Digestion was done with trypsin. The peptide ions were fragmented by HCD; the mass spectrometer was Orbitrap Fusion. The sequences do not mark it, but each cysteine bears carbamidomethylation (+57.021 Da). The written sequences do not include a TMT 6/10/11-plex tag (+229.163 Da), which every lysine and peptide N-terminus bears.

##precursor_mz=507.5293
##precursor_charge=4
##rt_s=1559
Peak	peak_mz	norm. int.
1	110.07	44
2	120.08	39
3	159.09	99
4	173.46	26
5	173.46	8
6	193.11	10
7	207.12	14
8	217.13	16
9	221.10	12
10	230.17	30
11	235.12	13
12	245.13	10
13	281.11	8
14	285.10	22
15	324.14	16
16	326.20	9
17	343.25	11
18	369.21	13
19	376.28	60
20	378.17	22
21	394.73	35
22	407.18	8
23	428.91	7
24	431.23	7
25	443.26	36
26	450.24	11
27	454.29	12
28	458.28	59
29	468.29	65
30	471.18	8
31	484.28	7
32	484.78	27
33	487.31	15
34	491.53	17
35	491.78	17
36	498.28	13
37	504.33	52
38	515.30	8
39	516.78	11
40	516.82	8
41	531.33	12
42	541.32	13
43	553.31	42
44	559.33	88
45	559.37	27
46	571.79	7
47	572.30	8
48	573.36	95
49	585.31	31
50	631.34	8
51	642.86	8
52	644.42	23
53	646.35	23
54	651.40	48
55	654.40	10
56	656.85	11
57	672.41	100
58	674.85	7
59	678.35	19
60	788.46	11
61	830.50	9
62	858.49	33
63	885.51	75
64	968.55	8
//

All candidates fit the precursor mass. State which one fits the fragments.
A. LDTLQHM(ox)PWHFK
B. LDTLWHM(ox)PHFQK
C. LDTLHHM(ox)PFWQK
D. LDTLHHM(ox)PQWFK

B = LDTLWHM(ox)PHFQK. The counts of b and y ions that match are 6 for A, 18 for B, 7 for C and 6 for D.

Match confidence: confident
Matched peaks: y1+ = 376.28, y2+ = 504.33, y3+ = 651.40, y3++ = 326.20, y4+ = 788.46, y4++ = 394.73, y5+ = 885.51, y5++ = 443.26, y6++ = 516.78, y7++ = 585.31, y8++ = 678.35, b1+ = 343.25, b2+ = 458.28, b3+ = 559.33, b4+ = 672.41, b5+ = 858.49, b6++ = 498.28, b7++ = 571.79, y2-NH3+ = 487.31, y6-CH4SO+ = 968.55, y6-CH4SO++ = 484.78, y7-CH4SO++ = 553.31, y8-CH4SO++ = 646.35, b3-H2O+ = 541.32, b4-H2O+ = 654.40, a3+ = 531.33, a4+ = 644.42, a5+ = 830.50, precursor-CH4SO++++ = 491.53, int. PH-CO = 207.12, int. PH = 235.12, int. HM(ox) = 285.10, int. WH = 324.14, int. WHM(ox) = 471.18, imm. H = 110.07, imm. F = 120.08, imm. W = 159.09, tag ion = 230.17, precursor-CH4SO++++ isotope = 491.78, b7++ isotope = 572.30